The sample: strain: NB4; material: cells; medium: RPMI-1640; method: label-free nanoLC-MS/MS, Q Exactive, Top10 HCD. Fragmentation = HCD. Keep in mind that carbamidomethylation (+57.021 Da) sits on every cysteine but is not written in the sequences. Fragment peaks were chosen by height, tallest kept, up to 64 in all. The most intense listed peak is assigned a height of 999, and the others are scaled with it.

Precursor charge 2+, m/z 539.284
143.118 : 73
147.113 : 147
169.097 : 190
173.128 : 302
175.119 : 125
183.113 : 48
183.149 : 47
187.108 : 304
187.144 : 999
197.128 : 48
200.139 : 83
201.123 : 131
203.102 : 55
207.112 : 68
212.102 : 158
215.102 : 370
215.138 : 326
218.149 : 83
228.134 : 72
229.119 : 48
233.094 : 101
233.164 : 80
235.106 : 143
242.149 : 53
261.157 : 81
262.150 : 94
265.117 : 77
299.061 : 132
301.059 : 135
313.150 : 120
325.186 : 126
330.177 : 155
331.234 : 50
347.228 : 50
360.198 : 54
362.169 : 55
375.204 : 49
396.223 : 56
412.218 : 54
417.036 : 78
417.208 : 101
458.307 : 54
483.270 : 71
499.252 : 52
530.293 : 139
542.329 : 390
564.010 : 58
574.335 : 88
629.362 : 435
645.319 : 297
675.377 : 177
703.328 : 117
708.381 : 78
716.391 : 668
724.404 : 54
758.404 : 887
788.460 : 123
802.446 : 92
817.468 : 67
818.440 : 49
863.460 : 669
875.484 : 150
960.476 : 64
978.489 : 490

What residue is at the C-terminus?
That is lysine (K).

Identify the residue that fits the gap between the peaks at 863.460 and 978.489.
Here the gap is 115.029, a match for aspartate (D) with its residue mass of 115.027.

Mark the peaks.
[(147.11, "y1 +K"), (218.15, "y2 +A"), (331.23, "y3 +I"), (542.33, "y5 +PN"), (629.36, "y6 +S"), (716.39, "y7 +S"), (863.46, "y8 +F"), (978.49, "y9 +D"), (215.10, "b2 +VD"), (362.17, "b3 +F"), (200.14, "y2-H2O"), (201.12, "y2-NH3"), (960.48, "y9-H2O"), (187.11, "a2"), (325.19, "int. PNI"), (396.22, "int. PNIA"), (412.22, "int. SPNI")]

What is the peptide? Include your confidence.
- VDFSSPNIAK - 99%

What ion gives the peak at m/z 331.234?
Assignment for m/z 331.234: y3, i.e. the last 3 residues (IAK), charge 1+.

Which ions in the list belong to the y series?
y1, y2, y3, y5, y6, y7, y8 and y9.

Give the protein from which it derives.
Arginine--tRNA ligase, cytoplasmic (RARS1, P54136), residues 196 to 205.